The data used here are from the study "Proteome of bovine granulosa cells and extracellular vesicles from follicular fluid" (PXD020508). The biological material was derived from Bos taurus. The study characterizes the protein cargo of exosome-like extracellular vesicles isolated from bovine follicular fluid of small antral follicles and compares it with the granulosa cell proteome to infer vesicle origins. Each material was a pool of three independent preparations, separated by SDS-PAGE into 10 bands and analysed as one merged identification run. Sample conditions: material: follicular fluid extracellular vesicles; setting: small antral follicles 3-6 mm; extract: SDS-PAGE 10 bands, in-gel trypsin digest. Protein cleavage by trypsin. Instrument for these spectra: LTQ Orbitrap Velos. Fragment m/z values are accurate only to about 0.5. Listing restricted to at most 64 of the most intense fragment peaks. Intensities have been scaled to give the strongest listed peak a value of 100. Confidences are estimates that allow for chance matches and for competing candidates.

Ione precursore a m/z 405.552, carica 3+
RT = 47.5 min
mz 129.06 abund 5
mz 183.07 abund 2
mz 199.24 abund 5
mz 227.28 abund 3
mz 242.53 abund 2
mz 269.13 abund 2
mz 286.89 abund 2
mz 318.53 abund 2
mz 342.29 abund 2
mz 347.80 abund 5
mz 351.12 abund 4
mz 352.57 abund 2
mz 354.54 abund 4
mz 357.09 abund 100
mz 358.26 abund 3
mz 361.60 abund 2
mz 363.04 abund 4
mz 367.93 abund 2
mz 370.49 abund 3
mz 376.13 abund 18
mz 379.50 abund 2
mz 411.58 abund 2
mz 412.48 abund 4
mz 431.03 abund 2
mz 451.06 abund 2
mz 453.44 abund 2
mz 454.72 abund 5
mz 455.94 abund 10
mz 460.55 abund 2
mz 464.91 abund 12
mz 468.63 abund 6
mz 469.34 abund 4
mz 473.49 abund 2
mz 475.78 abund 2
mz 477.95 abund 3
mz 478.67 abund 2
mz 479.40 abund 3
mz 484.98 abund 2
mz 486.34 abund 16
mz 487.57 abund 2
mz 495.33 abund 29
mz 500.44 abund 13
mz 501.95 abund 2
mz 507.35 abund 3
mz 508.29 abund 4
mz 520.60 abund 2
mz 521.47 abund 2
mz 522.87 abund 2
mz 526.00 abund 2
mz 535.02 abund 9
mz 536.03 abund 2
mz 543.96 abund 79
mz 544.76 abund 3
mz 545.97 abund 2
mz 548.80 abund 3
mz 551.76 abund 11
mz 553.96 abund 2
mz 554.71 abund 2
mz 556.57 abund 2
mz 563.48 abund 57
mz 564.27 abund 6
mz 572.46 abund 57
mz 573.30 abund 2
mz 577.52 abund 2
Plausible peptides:
#1 AGSAEYLKTFK [0.99]
PTMs: none
Calculated monoisotopic mass: 1213.6343 Da
Explained intensity: 43%
Cleavages seen: 4 of 10
From protein: Lactadherin (MFGE8, Q95114)
Residues: 188-198
Protein's organism: Bos taurus
Measured neutral mass: 1213.634 Da
Annotated peaks: 543.96 is y9²⁺; 563.48 is y10-H2O²⁺; 572.46 is y10²⁺; 500.44 is y8²⁺; 464.91 is y7²⁺; 455.94 is y7-H2O²⁺; 535.02 is b10²⁺ or y9-H2O²⁺